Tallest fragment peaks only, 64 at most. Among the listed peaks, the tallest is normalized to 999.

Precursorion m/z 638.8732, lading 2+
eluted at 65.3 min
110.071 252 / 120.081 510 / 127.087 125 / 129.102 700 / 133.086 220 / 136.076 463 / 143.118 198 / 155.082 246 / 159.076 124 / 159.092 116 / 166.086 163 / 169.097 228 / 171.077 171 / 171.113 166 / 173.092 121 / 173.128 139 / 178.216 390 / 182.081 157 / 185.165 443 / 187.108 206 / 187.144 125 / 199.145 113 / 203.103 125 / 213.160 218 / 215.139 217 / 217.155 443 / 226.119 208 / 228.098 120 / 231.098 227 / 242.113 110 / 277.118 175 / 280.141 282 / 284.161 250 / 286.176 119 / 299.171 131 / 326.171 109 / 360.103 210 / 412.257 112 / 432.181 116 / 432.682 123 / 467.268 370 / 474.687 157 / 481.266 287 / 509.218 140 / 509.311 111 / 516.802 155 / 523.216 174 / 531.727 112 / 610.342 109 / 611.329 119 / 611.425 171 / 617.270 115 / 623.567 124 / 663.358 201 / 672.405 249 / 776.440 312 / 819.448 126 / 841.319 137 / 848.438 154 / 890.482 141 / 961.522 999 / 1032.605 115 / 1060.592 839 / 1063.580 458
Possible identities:
1. LQHNLGIGGAVVV (90%)
Mass error: +1.5 ppm; Species: Homo sapiens; Observed mass: 1275.732 Da; Stretches of unproven order: L1-G6
Peaks accounted for:
110.071 252 immonium H / 120.081 510 unknown / 127.087 125 unknown / 129.102 700 unknown / 133.086 220 unknown / 136.076 463 unknown / 143.118 198 unknown / 155.082 246 unknown / 159.076 124 unknown / 159.092 116 unknown / 166.086 163 unknown / 169.097 228 unknown / 171.077 171 unknown / 171.113 166 unknown / 173.092 121 unknown / 173.128 139 unknown / 178.216 390 unknown / 182.081 157 unknown / 185.165 443 unknown / 187.108 206 unknown / 187.144 125 unknown / 199.145 113 y2-H2O / 203.103 125 unknown / 213.160 218 unknown / 215.139 217 unknown / 217.155 443 y2 / 226.119 208 unknown / 228.098 120 unknown / 231.098 227 unknown / 242.113 110 unknown / 277.118 175 unknown / 280.141 282 unknown / 284.161 250 unknown / 286.176 119 unknown / 299.171 131 int. IGGA / 326.171 109 unknown / 360.103 210 unknown / 412.257 112 unknown / 432.181 116 unknown / 432.682 123 unknown / 467.268 370 unknown / 474.687 157 unknown / 481.266 287 b10 2+ / 509.218 140 unknown / 509.311 111 unknown / 516.802 155 unknown / 523.216 174 unknown / 531.727 112 unknown / 610.342 109 unknown / 611.329 119 unknown / 611.425 171 unknown / 617.270 115 unknown / 623.567 124 unknown / 663.358 201 b6 / 672.405 249 unknown / 776.440 312 b7 / 819.448 126 unknown / 841.319 137 unknown / 848.438 154 unknown / 890.482 141 b9 / 961.522 999 b10 / 1032.605 115 unknown / 1060.592 839 b11 / 1063.580 458 unknown

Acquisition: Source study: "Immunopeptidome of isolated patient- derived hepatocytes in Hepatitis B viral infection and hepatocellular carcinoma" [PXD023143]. Source organism: Homo sapiens. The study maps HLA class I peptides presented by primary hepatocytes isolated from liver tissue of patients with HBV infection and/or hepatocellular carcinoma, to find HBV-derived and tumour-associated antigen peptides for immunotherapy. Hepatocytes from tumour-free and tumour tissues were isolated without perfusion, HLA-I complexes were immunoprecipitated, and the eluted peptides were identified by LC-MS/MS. Experimental condition: extract: HLA-I bound peptides (immunoprecipitation). No enzymatic digestion preceded the measurement of these peptides. Fragmentation: HCD; instrument: Orbitrap Fusion Lumos.